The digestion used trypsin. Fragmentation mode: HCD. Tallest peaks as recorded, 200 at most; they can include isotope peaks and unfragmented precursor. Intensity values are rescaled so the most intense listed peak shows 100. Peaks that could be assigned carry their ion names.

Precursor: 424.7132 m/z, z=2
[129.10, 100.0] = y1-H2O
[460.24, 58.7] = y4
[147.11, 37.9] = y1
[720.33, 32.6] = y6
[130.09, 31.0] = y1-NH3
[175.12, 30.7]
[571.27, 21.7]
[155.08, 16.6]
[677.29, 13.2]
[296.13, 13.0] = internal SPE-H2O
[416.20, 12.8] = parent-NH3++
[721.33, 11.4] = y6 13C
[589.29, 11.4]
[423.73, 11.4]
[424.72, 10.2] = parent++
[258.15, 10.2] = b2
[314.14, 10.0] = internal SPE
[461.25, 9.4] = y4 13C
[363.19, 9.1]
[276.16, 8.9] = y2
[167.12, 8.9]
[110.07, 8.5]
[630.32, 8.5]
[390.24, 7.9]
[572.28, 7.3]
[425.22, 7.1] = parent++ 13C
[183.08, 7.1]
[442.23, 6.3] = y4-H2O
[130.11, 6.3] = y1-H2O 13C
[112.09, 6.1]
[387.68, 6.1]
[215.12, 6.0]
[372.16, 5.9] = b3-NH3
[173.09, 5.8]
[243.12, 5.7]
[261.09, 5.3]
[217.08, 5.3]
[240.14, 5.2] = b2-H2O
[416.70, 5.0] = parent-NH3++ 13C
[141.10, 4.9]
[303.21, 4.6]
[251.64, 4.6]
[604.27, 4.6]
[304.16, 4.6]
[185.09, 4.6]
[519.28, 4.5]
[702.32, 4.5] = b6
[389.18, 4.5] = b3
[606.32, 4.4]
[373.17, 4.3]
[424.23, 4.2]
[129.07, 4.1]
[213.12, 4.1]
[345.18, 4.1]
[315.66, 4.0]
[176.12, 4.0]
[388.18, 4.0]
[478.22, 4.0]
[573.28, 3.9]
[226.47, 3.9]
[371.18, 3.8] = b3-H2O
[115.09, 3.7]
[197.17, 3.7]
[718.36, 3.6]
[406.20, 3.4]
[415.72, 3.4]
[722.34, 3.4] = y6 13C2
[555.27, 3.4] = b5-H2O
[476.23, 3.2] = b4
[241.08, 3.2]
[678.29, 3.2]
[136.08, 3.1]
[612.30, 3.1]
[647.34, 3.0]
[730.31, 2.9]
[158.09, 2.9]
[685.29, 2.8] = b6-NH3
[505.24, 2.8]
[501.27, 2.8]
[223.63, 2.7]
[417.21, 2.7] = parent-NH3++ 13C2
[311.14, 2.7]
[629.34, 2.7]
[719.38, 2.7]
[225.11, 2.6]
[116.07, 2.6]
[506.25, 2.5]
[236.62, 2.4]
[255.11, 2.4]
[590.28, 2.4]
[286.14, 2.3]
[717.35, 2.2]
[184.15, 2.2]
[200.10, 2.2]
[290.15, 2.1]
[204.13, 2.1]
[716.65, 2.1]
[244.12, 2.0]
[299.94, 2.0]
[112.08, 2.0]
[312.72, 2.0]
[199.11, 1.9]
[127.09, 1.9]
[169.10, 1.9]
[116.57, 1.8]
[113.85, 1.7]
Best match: KEMSPEK
Confidence in the match: very likely, 90%
Modified residues: none
Molecular formula: C35H61N9O13S
Calculated mass: 847.4110 Da
Precursor mass error: +1.1 ppm
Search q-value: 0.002
Measured neutral mass: 847.412 Da
Residues the ladder does not order: none